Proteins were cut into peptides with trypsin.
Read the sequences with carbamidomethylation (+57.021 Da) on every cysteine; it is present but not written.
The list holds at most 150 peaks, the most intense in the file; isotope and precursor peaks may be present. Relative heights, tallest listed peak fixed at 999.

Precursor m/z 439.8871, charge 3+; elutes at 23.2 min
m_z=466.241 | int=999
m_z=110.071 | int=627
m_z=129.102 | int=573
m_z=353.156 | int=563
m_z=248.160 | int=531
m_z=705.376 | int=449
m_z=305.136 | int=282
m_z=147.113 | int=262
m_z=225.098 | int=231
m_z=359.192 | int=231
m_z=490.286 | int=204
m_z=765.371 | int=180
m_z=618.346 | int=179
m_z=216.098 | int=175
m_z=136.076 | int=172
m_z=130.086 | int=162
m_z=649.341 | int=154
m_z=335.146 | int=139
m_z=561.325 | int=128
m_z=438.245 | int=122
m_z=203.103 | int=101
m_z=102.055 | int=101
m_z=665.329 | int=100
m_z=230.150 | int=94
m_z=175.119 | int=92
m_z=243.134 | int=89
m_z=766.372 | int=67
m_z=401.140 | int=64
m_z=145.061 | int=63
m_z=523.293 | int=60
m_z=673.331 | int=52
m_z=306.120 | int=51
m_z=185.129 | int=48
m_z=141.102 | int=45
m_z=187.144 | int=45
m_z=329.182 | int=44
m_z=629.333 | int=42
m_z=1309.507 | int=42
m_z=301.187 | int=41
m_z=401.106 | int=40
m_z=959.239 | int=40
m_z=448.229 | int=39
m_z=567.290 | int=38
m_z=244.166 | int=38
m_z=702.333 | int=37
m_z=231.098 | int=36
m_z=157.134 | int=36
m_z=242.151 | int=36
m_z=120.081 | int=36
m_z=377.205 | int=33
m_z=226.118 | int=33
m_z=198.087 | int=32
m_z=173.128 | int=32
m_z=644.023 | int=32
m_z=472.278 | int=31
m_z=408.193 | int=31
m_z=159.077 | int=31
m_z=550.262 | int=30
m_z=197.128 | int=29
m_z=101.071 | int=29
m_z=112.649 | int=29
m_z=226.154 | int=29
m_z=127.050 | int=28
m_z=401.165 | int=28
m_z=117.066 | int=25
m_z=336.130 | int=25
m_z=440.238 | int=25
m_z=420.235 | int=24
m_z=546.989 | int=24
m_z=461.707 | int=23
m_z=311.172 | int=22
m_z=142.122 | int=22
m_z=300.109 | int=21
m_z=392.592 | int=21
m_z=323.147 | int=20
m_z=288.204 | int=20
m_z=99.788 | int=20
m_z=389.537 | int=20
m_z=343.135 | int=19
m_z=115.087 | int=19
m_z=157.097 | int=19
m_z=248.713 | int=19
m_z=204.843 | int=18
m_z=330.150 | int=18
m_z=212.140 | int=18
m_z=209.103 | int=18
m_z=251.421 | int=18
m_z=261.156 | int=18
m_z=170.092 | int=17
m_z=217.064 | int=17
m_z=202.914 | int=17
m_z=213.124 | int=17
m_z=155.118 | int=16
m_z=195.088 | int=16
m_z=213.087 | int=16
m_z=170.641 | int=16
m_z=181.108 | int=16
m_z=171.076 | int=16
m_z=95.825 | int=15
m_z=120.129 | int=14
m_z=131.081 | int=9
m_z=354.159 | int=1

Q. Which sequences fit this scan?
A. HSQLM(ox)SGALETK
Conf.: 99%

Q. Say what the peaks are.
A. 147.113 = y1, 248.160 = y2, 377.205 = y3, 490.286 = y4, 561.325 = y5, 618.346 = y6, 705.376 = y7, 225.098 = b2, 353.156 = b3, 466.241 = b4, 129.102 = y1-18, 130.086 = y1-17, 230.150 = y2-18, 359.192 = y3-18, 472.278 = y4-18, 335.146 = b3-18, 336.130 = b3-17, 448.229 = b4-18, 438.245 = a4, 117.066 = internal SG-28, 127.050 = internal SG-18, 145.061 = internal SG, 157.134 = internal AL-28, 185.129 = internal AL, 198.087 = internal SQ-18, 203.103 = internal ET-28, 213.087 = internal ET-18, 216.098 = internal SQ, 231.098 = internal ET, 242.151 = internal QL, 243.134 = internal LE, 311.172 = internal SQL-18, 329.182 = internal SQL, 101.071 = immonium Q, 102.055 = immonium E, 110.071 = immonium H, 354.159 = b3+i

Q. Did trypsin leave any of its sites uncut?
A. It has none.

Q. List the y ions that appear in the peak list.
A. y1, y2, y3, y4, y5, y6 and y7.